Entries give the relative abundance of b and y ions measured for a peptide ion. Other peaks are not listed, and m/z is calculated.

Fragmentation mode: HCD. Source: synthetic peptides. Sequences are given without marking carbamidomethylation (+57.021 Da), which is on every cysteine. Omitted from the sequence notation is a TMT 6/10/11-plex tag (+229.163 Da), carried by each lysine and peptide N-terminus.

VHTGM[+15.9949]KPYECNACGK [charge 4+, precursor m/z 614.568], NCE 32
284.176	3	b3 2+
297.168	19	y3 2+
312.687	5	b4 2+
329.239	3	b1
332.686	5	y4 2+
376.276	17	y1
376.892	17	b6 3+
386.205	5	b5 2+
409.242	2	b7 3+
433.297	98	y2
463.597	9	b8 3+
466.298	11	b2
469.723	3	y6 2+
506.611	27	b9 3+
559.955	22	b10 3+
564.834	50	b6 2+
593.328	100	y3
597.969	52	b11 3+
621.648	50	b12 3+
664.365	23	y4
674.992	3	b13 3+
694.892	8	b8 2+
759.413	22	b9 2+
771.402	3	b5
778.408	6	y5
839.428	8	b10 2+
842.931	5	y10 2+
896.450	17	b11 2+
931.968	17	b12 2+
938.439	5	y6

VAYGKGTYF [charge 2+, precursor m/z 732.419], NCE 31
166.086	1	y1
329.150	4	y2
329.239	85	b1
400.276	52	b2
489.313	28	b5 2+
517.824	18	b6 2+
532.784	2	y7 2+
563.339	33	b3
568.347	78	b7 2+
620.361	11	b4
649.879	90	b8 2+
844.477	10	y5
901.498	43	y6
1034.640	1	b6
1064.561	42	y7
1135.599	100	y8

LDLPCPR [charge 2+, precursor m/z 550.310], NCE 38
175.119	13	y1
272.172	20	y2
343.254	15	b1
432.202	3	y3
458.281	100	b2
529.255	20	y4
571.365	60	b3
642.339	74	y5
668.418	3	b4
757.366	9	y6
828.449	11	b5

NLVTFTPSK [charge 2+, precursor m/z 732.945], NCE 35
344.213	70	b1
376.276	25	y1
457.297	78	b2
463.308	6	y2
556.366	55	b3
560.361	100	y3
657.413	28	b4
661.408	30	y4
804.482	15	b5
808.477	15	y5
905.529	18	b6
909.524	29	y6
1008.593	10	y7
1121.677	3	y8